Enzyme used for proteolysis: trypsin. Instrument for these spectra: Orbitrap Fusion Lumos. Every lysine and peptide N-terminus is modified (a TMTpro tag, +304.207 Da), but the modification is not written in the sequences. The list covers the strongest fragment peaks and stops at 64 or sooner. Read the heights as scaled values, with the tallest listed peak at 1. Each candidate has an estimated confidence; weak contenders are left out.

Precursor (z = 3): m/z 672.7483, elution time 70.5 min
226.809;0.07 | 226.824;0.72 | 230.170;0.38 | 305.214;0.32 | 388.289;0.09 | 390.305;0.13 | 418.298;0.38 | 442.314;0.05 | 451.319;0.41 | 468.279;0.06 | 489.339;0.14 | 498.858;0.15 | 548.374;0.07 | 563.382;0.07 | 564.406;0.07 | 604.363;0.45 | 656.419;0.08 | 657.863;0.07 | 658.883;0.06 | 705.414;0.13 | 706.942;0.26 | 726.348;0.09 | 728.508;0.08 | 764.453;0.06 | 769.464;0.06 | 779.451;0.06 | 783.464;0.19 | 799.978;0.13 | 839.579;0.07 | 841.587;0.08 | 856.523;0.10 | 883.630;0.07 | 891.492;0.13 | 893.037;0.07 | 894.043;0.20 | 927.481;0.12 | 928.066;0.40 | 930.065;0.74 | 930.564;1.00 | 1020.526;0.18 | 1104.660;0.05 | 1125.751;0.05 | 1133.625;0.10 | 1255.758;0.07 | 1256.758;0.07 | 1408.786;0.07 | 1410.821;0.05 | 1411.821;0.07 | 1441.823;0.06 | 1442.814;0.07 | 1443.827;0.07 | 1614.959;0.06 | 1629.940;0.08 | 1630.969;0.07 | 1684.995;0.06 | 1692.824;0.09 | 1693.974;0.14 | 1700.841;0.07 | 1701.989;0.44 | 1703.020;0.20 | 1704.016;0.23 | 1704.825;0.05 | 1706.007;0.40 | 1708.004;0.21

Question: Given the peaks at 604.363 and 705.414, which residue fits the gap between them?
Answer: The gap amounts to 101.051; the matching residue is threonine (T) at residue mass 101.048.

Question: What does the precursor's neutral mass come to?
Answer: Neutral mass = 3 × (m/z − 1.00728) = 2015.223 Da.

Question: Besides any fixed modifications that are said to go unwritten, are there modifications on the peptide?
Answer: No, there is none to report.

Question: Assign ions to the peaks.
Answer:
451.319 → y1 +K
883.630 → y2 +K
442.314 → y2^2
498.858 → y3^2 +L
1125.751 → y4 +E
563.382 → y4^2
656.419 → y5^2 +W
706.942 → y6^2 +T
764.453 → y7^2 +D
799.978 → y8^2 +A
418.298 → b1 +I
489.339 → b2 +A
604.363 → b3 +D
705.414 → b4 +T
891.492 → b5 +W
1020.526 → b6 +E
1133.625 → b7 +L
783.464 → b8^2 +K
390.305 → a1
305.214 → tag ion

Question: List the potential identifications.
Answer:
  IADTWELKK: very high, 99%

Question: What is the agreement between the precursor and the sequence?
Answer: A theoretical m/z of 672.7485 puts the error at -0.3 ppm.

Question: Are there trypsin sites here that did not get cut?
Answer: 1, after K8.

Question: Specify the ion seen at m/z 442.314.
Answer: m/z 442.314 represents y2^2, namely the last 2 residues (KK), charge 2+.

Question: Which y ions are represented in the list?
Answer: y1, y2, y3, y4, y5, y6, y7 and y8.